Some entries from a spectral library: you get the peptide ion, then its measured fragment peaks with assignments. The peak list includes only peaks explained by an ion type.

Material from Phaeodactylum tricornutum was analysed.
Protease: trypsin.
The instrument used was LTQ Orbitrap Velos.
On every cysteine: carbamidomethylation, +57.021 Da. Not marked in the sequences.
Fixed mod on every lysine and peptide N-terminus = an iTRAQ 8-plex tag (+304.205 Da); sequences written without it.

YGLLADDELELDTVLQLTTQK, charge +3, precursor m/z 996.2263
#1 {102.055, 105} (imm E)
#2 {136.076, 114} (imm Y)
#3 {217.082, 113} (internal DT)
#4 {225.125, 110} (internal EL-18)
#5 {229.118, 75} (internal LD)
#6 {242.149, 247} (internal LQ)
#7 {243.134, 191} (internal EL)
#8 {305.210, 236} (cleaved tag)
#9 {312.155, 242} (internal LDT-18)
#10 {330.165, 85} (internal LDT)
#11 {358.160, 87} (internal DEL)
#12 {360.104, 78} (internal DDE)
#13 {431.137, 75} (internal ADDE)
#14 {451.317, 846} (y1)
#15 {468.273, 320} (b1)
#16 {525.298, 94} (b2)
#17 {562.343, 101} (y2-17)
#18 {579.375, 346} (y2)
#19 {638.380, 331} (b3)
#20 {680.421, 535} (y3)
#21 {751.465, 639} (b4)
#22 {781.470, 999} (y4)
#23 {822.500, 624} (b5)
#24 {894.554, 629} (y5)
#25 {937.533, 213} (b6)
#26 {1005.581, 194} (y6-17)
#27 {1022.612, 473} (y6)
#28 {1052.552, 271} (b7)
#29 {1135.695, 528} (y7)
#30 {1181.598, 673} (b8)
#31 {1234.773, 70} (y8)
#32 {1294.676, 419} (b9)
#33 {1423.721, 709} (b10)
#34 {1536.809, 149} (b11)
#35 {1734.872, 100} (b13-18)
Match confidence: firm